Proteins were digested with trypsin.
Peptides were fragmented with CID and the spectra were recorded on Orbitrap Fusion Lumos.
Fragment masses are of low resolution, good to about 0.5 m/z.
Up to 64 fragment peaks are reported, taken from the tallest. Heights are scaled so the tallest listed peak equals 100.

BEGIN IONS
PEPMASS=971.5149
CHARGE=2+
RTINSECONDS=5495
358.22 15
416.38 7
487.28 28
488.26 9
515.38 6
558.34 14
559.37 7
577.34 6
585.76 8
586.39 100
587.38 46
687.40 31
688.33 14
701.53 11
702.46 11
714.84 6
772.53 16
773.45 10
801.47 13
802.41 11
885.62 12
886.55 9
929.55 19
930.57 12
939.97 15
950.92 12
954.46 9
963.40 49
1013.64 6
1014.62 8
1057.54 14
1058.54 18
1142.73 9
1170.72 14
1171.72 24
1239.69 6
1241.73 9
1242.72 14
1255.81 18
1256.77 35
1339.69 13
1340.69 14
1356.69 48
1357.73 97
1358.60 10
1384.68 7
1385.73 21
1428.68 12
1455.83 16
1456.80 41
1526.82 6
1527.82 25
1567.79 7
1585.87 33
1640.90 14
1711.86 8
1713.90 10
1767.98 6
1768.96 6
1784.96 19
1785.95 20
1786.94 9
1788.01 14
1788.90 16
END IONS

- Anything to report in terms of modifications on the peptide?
  Yes, specifically a TMT 6/10/11-plex tag on the N-terminus.

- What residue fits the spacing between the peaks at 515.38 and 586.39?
  Measured gap 71.01 versus residue mass 71.04: a match to alanine (A).

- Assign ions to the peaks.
  y4 (416.38), y5 (515.38), y6 (586.39), y7 (701.53), y8 (772.53), y9 (885.62), y10 (1013.64), y12 (1255.81), y13 (1384.68), y14 (1455.83), b1 (358.22), b2 (487.28), b3 (558.34), b4 (687.40), b5 (801.47), b6 (929.55), b7 (1057.54), b8 (1170.72), b9 (1241.73), b10 (1356.69), b12 (1526.82), b15 (1767.98), y15-NH3 (1567.79), b10-NH3 (1339.69), p-NH3 2+ (963.40), b2 isotope (488.26), y6 isotope (587.38), b4 isotope (688.33), b6 isotope (930.57), b10-NH3 isotope (1340.69), b15 isotope (1768.96)

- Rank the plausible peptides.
  (+229.16)-QEAENQQLADAVLAGR
ID confidence: 99%

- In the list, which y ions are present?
  y4, y5, y6, y7, y8, y9, y10, y12, y13 and y14.

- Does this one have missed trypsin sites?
  None present.

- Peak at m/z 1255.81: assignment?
  m/z 1255.81 = y12; the last 12 residues (NQQLADAVLAGR), charge 1+.

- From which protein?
  Polyamine-modulated factor 1 (PMF1, Q6P1K2), residues 155 to 170.